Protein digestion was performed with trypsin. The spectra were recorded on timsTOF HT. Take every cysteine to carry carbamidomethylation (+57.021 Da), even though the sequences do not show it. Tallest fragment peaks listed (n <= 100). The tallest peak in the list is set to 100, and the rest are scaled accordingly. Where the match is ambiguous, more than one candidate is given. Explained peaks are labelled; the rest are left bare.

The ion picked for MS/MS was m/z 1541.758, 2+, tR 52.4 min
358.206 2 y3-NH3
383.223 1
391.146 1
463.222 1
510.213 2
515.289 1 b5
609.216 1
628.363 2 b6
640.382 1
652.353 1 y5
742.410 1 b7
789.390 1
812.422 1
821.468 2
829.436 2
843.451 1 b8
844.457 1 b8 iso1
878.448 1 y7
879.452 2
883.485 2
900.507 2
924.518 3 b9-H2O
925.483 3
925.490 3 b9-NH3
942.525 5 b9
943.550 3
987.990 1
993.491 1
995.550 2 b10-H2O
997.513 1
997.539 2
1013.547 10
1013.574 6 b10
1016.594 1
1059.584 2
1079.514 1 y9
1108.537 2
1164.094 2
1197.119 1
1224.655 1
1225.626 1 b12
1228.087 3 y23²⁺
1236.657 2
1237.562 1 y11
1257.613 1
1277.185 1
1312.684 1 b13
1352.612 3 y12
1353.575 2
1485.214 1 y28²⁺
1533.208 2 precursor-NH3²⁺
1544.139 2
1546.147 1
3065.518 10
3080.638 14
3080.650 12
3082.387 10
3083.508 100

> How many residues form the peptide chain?
29 amino acid residues.

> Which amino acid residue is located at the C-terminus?
That is arginine (R).

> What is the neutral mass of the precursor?
Neutral mass = 2 × (m/z − 1.00728) = 3081.501 Da.

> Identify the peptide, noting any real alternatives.
ISNSILNTVAPN[+0.9840]SSAFIDASSNPEYNLSR
Certainty: good
Runners-up: ISNSILNTVAPNSSAFIDASSNPEYNLSR picked at isotope +1 (speculative)

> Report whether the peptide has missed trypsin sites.
None were missed.